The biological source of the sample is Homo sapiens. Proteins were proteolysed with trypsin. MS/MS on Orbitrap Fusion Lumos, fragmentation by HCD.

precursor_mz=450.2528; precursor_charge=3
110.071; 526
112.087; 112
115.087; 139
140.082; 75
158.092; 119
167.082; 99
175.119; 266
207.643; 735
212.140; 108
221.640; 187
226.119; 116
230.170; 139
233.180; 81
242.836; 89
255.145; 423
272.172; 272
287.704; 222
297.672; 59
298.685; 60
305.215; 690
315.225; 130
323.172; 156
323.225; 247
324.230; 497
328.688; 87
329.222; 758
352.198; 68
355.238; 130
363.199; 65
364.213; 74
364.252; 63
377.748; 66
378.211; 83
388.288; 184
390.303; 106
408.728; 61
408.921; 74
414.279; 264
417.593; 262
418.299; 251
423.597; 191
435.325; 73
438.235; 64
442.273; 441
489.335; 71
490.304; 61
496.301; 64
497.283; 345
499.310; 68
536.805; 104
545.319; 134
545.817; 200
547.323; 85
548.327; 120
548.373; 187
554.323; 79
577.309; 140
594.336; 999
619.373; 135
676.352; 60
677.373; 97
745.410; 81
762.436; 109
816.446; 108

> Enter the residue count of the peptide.
It has 9 residues.

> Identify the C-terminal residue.
R, arginine.

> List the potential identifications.
[TMTpro]-LAPS[Phospho]PARPR
Reliability: 99%

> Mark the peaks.
305.215 is cleaved tag, 255.145 is y2-NH3, 272.172 is y2, 175.119 is y1, 417.593 is precursor-H3PO4 3+, 418.299 is b1, 158.092 is y1-NH3, 112.087 is imm. R-NH3, 762.436 is y7-H3PO4, 390.303 is a1, 489.335 is b2, 499.310 is y4, 490.304 is b7-H3PO4 2+, 298.685 is y5 2+

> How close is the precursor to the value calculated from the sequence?
Computed m/z 450.2522, giving +1.3 ppm error.

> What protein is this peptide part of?
Insulin receptor substrate 4 (IRS4, O14654), residues 436 to 444.